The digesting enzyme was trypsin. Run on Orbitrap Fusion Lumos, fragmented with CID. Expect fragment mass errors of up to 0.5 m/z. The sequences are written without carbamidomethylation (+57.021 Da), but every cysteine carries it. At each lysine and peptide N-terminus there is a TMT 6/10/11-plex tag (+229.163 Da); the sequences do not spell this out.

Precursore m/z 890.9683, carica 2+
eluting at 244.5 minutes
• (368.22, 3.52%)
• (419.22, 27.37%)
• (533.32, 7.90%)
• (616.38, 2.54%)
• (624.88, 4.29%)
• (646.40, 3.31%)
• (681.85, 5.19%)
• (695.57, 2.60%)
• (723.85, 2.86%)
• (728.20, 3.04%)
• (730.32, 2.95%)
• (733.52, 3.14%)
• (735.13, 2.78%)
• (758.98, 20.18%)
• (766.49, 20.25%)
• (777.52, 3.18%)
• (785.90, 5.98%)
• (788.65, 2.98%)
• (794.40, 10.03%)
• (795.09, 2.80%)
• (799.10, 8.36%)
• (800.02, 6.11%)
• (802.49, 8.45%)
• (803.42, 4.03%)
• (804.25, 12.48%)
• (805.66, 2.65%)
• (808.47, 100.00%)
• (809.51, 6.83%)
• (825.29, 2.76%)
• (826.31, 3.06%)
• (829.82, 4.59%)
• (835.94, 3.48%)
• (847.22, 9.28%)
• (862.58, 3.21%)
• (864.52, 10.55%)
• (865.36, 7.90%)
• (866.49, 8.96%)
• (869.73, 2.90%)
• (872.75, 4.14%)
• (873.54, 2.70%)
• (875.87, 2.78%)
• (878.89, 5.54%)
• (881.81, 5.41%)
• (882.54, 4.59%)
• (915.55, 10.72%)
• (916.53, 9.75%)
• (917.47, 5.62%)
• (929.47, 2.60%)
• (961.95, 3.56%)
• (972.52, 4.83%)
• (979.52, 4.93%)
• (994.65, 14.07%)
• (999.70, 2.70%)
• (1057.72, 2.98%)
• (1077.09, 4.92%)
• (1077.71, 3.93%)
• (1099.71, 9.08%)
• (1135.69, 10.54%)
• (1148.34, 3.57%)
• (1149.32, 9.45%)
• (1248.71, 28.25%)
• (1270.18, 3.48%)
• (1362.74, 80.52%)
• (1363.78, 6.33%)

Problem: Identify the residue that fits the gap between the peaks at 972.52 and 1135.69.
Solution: Observed difference: 163.17. Matching residue: tyrosine (Y). Residue mass: 163.06.

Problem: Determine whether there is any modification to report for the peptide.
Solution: None to report.

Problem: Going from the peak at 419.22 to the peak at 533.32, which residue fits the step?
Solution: Peak-to-peak difference 114.10; matches asparagine (N), residue mass 114.04.

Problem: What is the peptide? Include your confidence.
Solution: DGLTGELGYLNPGVF
Match confidence: 99%

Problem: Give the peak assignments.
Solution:
  1362.74 b(11)
  1248.71 b(10)
  419.22 y(4)
  915.55 b(7)
  1135.69 b(9)
  866.49 y(8)
  802.49 b(6)
  533.32 y(5)
  1363.78 b(11) isotope
  979.52 y(9)
  972.52 b(8)
  803.42 b(6) isotope
  646.40 y(6)
  616.38 b(4)

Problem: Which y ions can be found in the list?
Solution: y4, y5, y6, y8 and y9.

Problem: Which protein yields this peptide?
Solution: Vitamin K-dependent gamma-carboxylase (Ggcx, O88496), residues 417 to 431.

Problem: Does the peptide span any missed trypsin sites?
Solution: Count: 0.